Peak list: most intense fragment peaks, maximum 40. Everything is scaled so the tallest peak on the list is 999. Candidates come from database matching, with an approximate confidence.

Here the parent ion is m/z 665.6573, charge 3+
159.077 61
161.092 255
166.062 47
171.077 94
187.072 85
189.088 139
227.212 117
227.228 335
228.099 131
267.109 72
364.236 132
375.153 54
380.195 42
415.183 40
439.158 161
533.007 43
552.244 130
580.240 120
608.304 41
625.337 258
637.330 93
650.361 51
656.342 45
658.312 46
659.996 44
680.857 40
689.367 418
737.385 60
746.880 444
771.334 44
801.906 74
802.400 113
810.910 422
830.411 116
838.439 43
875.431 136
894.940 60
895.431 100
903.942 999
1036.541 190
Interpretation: STGEQDQGRPTTSTLNRF 99%
Molecular formula: C81H131N27O32
Calculated mass: 1993.9453 Da
Error: +2.4 ppm
Backbone bonds with an ion: 9 of 17
Protein match: Eukaryotic translation initiation factor 4 gamma 1a isoform X1 (eif4g1a, A0A8M3B020)
Location: 1132-1149
Species: Danio rerio
Termini: one end was not made by the enzyme
Residues the ladder does not order: S1-T2, G8-R9, P10-T11, T12-S13, T14-F18
What each peak is: 159.077 [internal TG], 161.092 [a2+], 171.077 [b2-H2O+], 187.072 [internal GE], 189.088 [b2+], 228.099 [b3-H2O+], 375.153 [b4+], 625.337 [y11++], 650.361 [y5+], 680.857 [y12-NH3++], 689.367 [y12++], 746.880 [y13++], 801.906 [y14-H2O++], 802.400 [y14-NH3++], 810.910 [y14++], 838.439 [y7+], 875.431 [y15++], 894.940 [y16-H2O++], 895.431 [y16-NH3++], 903.942 [y16++], 1036.541 [y9+]

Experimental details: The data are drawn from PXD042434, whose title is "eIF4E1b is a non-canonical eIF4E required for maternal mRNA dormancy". The sample was taken from Danio rerio. Enzyme used for proteolysis: trypsin. Tandem mass spectra were obtained by HCD.